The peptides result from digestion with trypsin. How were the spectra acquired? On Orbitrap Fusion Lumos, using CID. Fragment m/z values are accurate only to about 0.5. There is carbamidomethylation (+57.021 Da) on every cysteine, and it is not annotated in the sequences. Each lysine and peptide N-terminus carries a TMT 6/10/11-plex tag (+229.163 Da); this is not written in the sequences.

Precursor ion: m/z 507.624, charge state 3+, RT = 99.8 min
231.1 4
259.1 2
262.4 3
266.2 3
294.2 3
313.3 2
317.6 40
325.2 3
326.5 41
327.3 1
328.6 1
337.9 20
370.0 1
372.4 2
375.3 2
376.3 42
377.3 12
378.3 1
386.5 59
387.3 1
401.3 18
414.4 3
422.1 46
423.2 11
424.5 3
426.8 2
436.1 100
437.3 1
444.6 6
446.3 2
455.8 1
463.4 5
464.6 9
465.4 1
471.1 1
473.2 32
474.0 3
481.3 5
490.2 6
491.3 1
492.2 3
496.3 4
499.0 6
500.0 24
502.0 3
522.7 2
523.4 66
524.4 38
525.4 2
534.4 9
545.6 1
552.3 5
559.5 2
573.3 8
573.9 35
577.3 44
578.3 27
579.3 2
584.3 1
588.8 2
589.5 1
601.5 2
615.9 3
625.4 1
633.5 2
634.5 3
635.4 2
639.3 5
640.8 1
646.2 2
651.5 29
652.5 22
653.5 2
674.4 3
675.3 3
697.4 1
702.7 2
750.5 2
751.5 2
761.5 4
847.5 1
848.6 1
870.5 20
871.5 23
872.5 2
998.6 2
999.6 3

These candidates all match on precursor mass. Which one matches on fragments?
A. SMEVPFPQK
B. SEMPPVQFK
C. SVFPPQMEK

Candidate B. The b and y ion matches total 6 for A, 16 for B and 2 for C.

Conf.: 0.99
Peak annotations: y3 2+ (326.5); b4 2+ (337.9); y1 (376.3); y1 13C (377.3); b5 2+ (386.5); y5 2+ (424.5); b6 2+ (436.1); y6 2+ (473.2); b7 2+ (500.0); y2 (523.4); b8 2+ (573.3); b3 (577.3); y3-H2O (633.5); y3-NH3 (634.5); y3 (651.5); b4 (674.4); y4 (750.5); b6 (870.5)